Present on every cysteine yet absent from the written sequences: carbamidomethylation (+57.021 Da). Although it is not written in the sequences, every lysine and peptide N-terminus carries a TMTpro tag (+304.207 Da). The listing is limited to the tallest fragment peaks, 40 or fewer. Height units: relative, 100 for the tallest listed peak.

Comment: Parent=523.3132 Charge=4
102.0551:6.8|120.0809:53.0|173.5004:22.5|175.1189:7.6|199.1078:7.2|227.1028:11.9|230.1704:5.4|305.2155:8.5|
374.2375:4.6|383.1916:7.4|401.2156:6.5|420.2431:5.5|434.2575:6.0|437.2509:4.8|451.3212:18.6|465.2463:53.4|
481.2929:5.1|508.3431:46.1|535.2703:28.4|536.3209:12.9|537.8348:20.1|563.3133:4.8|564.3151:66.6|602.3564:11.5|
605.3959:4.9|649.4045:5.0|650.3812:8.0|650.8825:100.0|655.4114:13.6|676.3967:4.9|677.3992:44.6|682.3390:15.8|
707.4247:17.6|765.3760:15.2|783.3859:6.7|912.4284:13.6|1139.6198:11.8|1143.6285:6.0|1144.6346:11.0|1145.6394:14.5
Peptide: CVILPEIQKPER
Match confidence: confident, 99%
Mods: only the fixed ones | Chemical formula: C81[13C]14H162N20[15N]4O25S | Calculated mass: 2089.2215 Da | Precursor error: +1.1 ppm | Intensity explained: 55% | Backbone bonds with an ion: 9 of 11 | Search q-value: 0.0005 | Observed mass: 2089.224 Da | Specificity: one end was not made by the enzyme
Peak annotations:
mz,ion
102.0551,immonium E
175.1189,y1
199.1078,internal PE-CO
227.1028,internal PE
305.2155,intact tag
401.2156,y3
434.2575,y8³⁺
437.2509,a1
465.2463,b1
481.2929,y5²⁺
536.3209,a2
537.8348,y6²⁺
564.3151,b2
602.3564,y7²⁺
649.4045,a3
650.8825,y8²⁺
677.3992,b3
707.4247,y9²⁺

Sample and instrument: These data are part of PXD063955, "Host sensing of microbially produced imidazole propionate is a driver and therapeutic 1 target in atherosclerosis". The sample was obtained from Mus musculus. The digesting enzyme was trypsin. Fragmentation by HCD; spectra measured on Orbitrap Fusion.